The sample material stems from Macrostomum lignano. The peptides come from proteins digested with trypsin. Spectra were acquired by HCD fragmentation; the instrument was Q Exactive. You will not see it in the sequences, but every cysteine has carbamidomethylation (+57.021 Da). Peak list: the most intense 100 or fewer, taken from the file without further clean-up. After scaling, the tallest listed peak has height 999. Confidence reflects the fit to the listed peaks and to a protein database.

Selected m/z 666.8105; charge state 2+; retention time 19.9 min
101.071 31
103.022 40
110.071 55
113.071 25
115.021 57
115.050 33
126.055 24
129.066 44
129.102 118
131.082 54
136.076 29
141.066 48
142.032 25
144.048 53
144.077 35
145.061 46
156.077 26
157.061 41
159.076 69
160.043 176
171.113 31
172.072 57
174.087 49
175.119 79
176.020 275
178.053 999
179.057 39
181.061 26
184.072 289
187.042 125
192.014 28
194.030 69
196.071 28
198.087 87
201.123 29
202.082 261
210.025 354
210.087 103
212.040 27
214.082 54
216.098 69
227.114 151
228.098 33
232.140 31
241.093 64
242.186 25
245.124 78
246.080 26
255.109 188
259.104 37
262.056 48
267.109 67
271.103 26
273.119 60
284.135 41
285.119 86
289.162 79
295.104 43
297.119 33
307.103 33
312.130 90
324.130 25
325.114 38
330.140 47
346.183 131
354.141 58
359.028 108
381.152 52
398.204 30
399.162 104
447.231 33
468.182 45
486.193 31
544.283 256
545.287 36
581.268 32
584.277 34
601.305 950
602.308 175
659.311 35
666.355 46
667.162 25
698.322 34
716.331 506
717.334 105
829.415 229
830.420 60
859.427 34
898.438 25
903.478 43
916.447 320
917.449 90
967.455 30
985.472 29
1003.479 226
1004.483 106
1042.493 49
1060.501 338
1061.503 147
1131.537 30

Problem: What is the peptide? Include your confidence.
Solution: GGSAGSSLDGPTGGGR
Probability correct: 99%

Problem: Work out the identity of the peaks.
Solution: 175.12 y1+ +R, 232.14 y2+ +G, 289.16 y3+ +G, 346.18 y4+ +G, 447.23 y5+ +T, 544.28 y6+ +P, 601.31 y7+ +G, 716.33 y8+ +D, 829.42 y9+ +L, 916.45 y10+ +S, 1003.48 y11+ +S, 1060.50 y12+ +G, 1131.54 y13+ +A, 115.05 b2+ +GG, 202.08 b3+ +S, 273.12 b4+ +A, 330.14 b5+ +G, 584.28 y7-NH3+, 698.32 y8-H2O+, 898.44 y10-H2O+, 985.47 y11-H2O+, 1042.49 y12-H2O+, 184.07 b3-H2O+, 255.11 b4-H2O+, 312.13 b5-H2O+, 399.16 b6-H2O+, 486.19 b7-H2O+, 174.09 a3+, 245.12 a4+, 101.07 int. AG-CO, 129.07 int. AG, 131.08 int. SA-CO, 141.07 int. SA-H2O, 145.06 int. GS, 159.08 int. SA, 172.07 int. GGG, 198.09 int. GSA-H2O, 201.12 int. SL, 216.10 int. GSA, 545.29 y6+ M+1, 602.31 y7+ M+1, 717.33 y8+ M+1, 830.42 y9+ M+1, 917.45 y10+ M+1, 1004.48 y11+ M+1, 1061.50 y12+ M+1

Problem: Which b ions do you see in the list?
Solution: b2, b3, b4 and b5.

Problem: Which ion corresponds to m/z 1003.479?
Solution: m/z 1003.479 is assigned as y11+, that is, the last 11 residues (SSLDGPTGGGR), charge 1+.